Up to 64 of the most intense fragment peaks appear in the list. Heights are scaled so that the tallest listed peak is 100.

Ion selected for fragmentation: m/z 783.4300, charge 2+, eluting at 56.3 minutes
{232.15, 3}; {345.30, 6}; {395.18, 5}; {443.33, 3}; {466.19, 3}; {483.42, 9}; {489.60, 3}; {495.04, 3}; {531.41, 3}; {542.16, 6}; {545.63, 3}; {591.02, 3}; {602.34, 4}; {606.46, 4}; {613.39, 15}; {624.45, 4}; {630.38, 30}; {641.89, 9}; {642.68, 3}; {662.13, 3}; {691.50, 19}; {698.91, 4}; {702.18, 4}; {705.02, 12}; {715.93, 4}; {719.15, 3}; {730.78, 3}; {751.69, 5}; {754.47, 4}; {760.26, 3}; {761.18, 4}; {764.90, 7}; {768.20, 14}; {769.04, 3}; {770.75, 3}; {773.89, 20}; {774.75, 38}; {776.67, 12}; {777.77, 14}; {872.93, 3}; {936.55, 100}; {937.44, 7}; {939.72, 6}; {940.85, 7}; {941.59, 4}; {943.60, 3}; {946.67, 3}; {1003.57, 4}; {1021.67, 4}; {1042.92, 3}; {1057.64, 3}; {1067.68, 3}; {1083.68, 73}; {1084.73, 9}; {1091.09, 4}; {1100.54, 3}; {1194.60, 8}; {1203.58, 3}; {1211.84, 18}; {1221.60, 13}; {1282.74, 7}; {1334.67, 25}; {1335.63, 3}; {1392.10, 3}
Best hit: IAVAQFPFM[Oxidation]TVLGR
Probability: 99%
Next best: none
Elemental formula: C73H116N18O18S
Precursor mass error: +1.2 ppm
Backbone bonds with an ion: 8 of 13
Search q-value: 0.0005
Observed mass: 1564.845 Da
What each peak is:
936.55	y8
1083.68	y9
774.75	p-H2O 2+
630.38	b6
1334.67	b12
691.50	y12 2+
1211.84	y10
613.39	b6-NH3
1221.60	b11
1084.73	y9 isotope
483.42	b5
641.89	y11 2+
1194.60	y10-NH3
1282.74	y11
937.44	y8 isotope
345.30	y3
606.46	y10 2+
602.34	a6
1021.67	b9
1003.57	b9-H2O
466.19	b5-NH3
1335.63	b12 isotope
232.15	y2
1203.58	b11-H2O

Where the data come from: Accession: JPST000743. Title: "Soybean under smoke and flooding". Sample conditions: organism: Glycine max. The proteins had been digested by trypsin. The instrument was LTQ Orbitrap. Expect fragment mass errors of up to 0.5 m/z.